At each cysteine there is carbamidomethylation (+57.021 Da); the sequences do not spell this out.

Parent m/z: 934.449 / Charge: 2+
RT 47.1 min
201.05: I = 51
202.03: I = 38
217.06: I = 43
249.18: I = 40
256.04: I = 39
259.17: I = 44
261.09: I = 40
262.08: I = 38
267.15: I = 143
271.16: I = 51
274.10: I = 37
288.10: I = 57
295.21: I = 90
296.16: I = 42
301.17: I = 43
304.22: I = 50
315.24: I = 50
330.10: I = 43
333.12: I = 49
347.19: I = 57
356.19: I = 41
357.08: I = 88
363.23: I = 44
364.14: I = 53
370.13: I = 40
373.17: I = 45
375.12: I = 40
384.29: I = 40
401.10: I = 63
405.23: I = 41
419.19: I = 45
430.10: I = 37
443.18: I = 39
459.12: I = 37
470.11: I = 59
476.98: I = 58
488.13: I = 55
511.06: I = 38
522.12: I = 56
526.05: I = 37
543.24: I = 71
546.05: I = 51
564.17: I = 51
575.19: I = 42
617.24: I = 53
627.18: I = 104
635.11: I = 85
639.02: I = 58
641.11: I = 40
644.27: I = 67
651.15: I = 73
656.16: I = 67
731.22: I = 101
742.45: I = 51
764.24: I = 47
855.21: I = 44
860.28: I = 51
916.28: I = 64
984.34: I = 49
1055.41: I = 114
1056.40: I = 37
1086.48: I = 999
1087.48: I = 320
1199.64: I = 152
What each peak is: 288.10: y2 +LR, 419.19: y3 +M, 644.27: y5 +PQ, 731.22: y6 +S, 860.28: y7 +E, 1086.48: y9 +PE, 1199.64: y10 +L, 295.21: b2 +FF, 511.06: b4 +TD, 271.16: y2-NH3, 401.10: y3-H2O, 651.15: b6-H2O, 764.24: b7-H2O, 267.15: a2, 1087.48: y9 iso1
Hits:
#1 FFTDSALPEESPQMLR: 0.99
PTMs: none; Monoisotopic mass: 1866.8822 Da; Matched intensity: 48%; From protein: 2-succinyl-5-enolpyruvyl-6-hydroxy-3-cyclohexene-1-carboxylate synthase (menD, P23970); Position in protein: 131-146; Precursor neutral mass: 1866.883 Da; Residues the ladder does not order: T3-D4, S5-A6, P8-E9, P12-Q13, L15-R16

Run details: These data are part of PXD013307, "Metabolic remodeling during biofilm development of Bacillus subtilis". The biological source of the sample is Bacillus subtilis subsp. subtilis NCIB 3610 = ATCC 6051 = DSM 10. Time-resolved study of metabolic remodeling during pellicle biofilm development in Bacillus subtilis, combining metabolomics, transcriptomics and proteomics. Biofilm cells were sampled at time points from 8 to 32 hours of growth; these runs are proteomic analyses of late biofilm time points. Sample conditions: strain: NCIB 3610; material: pellicle biofilm cells; time: 28 h. Protein digestion was performed with trypsin. The experiment used HCD for fragmentation. Low-resolution MS/MS; allow 0.5 m/z on fragment masses.